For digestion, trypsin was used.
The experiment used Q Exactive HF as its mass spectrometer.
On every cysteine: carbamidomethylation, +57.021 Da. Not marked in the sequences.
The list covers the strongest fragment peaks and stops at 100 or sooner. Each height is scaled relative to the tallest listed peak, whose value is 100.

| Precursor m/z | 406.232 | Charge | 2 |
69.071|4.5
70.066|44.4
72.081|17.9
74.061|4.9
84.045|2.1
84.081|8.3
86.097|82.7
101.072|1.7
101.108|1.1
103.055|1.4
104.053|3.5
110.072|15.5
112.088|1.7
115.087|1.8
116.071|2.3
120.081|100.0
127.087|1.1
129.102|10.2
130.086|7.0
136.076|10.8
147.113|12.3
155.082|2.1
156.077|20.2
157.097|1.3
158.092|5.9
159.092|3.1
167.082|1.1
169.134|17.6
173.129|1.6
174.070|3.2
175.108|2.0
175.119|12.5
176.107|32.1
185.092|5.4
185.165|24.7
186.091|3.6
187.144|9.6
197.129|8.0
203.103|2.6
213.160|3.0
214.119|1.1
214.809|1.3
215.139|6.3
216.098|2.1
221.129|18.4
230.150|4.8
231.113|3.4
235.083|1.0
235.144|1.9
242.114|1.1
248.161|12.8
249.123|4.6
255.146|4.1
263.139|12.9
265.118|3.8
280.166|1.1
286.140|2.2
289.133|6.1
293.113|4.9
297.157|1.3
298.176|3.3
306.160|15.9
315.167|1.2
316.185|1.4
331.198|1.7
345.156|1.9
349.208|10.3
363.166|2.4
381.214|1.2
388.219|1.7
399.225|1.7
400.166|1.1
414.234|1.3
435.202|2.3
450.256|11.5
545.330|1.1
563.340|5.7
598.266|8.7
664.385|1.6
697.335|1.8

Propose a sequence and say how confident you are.
FTITTTK
Match probability: 99%
Runners-up: -

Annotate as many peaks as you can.
y1 at 147.113, y2 at 248.161, y3 at 349.208, y4 at 450.256, y5 at 563.340, y6 at 664.385, b2 at 249.123, y1-H2O at 129.102, y1-NH3 at 130.086, y2-H2O at 230.150, y3-H2O at 331.198, y5-H2O at 545.330, b2-H2O at 231.113, a2 at 221.129, internal TT-CO at 175.108, internal TT-H2O at 185.092, internal TI-CO at 187.144, internal TI-H2O at 197.129, internal TT at 203.103, internal TI at 215.139, internal TIT-H2O at 298.176, internal TIT at 316.185, imm(T) at 74.061, imm(K-NH3) at 84.081, imm(L/I) at 86.097, imm(K) at 101.108, imm(F) at 120.081

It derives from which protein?
Thioredoxin reductase (TMSFP482_14040, A0A5S9EUG4), residues 107 to 113; the same sequence is also encoded elsewhere (other genes: 5).